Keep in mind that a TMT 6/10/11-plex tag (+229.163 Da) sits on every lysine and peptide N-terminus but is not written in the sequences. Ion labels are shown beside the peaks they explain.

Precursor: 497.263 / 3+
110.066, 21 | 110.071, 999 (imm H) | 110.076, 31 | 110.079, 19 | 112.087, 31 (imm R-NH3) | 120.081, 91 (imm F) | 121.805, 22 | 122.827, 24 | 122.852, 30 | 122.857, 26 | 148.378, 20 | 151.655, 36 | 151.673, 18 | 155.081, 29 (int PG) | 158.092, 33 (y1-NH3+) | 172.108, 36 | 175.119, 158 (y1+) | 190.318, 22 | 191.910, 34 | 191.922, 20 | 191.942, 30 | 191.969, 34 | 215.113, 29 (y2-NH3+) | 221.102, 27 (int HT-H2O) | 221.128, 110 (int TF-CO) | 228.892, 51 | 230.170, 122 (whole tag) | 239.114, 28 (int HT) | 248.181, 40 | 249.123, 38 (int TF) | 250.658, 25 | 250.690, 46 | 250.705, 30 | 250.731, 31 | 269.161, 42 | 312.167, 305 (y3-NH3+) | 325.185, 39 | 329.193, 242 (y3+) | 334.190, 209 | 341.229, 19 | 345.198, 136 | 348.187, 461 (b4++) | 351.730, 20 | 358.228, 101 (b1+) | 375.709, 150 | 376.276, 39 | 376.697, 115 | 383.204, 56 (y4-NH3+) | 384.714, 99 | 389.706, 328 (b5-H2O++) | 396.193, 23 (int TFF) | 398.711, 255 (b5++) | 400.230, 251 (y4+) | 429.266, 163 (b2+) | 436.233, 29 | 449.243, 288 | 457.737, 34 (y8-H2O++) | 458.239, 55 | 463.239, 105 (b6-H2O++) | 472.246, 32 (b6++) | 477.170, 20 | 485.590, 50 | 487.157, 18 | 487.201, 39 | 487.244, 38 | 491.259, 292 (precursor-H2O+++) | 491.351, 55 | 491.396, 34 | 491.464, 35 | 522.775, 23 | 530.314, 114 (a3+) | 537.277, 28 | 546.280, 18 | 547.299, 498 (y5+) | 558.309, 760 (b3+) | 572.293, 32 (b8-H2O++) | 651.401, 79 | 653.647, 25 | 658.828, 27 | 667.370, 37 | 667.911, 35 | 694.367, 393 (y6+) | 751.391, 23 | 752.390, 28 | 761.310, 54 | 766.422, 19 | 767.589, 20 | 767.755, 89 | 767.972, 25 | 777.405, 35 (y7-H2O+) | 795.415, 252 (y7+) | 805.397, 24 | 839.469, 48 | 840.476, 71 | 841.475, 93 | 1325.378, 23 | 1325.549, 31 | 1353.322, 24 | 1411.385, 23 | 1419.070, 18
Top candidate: QAEHTFFAPGR, firm, 99%
Modified residues: only the fixed ones | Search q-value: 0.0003 | Protein's organism: Lacticaseibacillus rhamnosus | Observed mass: 1488.767 Da | Order not fixed by the main ion series: P9-G10

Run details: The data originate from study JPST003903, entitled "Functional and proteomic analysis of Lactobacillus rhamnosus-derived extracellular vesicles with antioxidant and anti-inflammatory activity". Sample organism: Lacticaseibacillus rhamnosus. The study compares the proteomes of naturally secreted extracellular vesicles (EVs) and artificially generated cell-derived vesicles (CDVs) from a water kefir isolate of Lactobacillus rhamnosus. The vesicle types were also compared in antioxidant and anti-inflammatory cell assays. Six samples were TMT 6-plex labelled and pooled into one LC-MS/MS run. Recorded for this sample: strain: BS-Pro-8 (KCTC 15876BP); material: bacterial vesicles (extracellular vesicles and cell-derived vesicles, pooled); method: TMT 6-plex, nano-LC C18, Orbitrap Exploris 480; tmt channels: extracellular vesicles and cell-derived vesicles. Enzyme used for proteolysis: trypsin. The peptide ions were fragmented by HCD.